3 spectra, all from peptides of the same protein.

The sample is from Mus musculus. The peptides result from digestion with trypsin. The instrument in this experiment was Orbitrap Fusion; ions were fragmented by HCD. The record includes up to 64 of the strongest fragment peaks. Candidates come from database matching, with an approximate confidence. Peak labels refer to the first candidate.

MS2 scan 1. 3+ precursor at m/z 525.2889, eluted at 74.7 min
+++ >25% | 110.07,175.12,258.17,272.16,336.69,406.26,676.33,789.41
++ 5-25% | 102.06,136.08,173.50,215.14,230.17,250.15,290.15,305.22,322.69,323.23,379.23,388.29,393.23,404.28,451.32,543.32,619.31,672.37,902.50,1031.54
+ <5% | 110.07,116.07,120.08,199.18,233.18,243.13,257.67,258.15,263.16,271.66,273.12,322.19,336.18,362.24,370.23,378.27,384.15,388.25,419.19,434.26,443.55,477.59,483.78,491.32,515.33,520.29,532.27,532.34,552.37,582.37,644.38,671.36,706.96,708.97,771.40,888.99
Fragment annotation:
y1 +R: 175.12
y2 +D: 290.15
y3 +E: 419.19
y4 +L: 532.27
y5 +S: 619.31
y6 +G: 676.33
y7 +L: 789.41
y8 +I: 902.50
y9 +E: 1031.54
b1 +(+304.21)-T: 406.26
b2 +H: 543.32
b2++: 272.16
b3 +E: 672.37
b3++: 336.69
b4++ +I: 393.23
y2-NH3: 273.12
y7-H2O: 771.40
b2-H2O++: 263.16
a1: 378.27
a2: 515.33
a3: 644.38
internal EI-CO: 215.14
internal EI: 243.13
internal LGS: 258.15
immonium E: 102.06
immonium H: 110.07
tag ion: 305.22
Call: (+304.21)-THEILGSLEDR [secure, 99%]

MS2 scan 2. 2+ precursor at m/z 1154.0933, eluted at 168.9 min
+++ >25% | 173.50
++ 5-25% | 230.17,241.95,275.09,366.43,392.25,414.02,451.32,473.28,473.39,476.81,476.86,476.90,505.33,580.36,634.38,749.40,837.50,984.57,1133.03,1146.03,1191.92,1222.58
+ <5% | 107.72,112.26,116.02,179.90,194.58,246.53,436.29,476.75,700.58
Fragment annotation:
y1 +K(+304.21): 451.32
y2 +E: 580.36
y5 +GSL: 837.50
y6 +F: 984.57
b1 +(+304.21)-S: 392.25
b2 +L: 505.33
b3 +E: 634.38
b4 +D: 749.40
b8: 1222.58
Call: (+304.21)-SLEDESQETFGSLEK(+304.21) [secure, 99%]

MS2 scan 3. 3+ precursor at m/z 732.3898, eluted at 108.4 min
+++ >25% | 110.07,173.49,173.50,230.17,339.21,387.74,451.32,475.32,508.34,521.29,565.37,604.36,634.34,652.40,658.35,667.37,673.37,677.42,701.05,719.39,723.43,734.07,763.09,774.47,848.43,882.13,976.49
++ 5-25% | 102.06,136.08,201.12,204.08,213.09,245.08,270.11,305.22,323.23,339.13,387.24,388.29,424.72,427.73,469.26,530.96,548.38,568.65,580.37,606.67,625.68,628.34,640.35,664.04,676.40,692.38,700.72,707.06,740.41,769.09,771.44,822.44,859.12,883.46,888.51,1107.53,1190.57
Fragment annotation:
y1 +K(+304.21): 451.32
y2 +E: 580.37
y3 +P: 677.42
y3++: 339.21
y4 +P: 774.47
y4++: 387.74
y5 +N: 888.51
b2 +(+304.21)-AV: 475.32
b3 +E: 604.36
b4 +D: 719.39
b5 +E: 848.43
b6 +Q: 976.49
b7 +M: 1107.53
b8-H2O: 1190.57
immonium E: 102.06
tag ion: 305.22
Call: (+304.21)-AVEDEQMTVNPPEK(+304.21) [secure, 99%]

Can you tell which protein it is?
Nestin (Nes, Q6P5H2).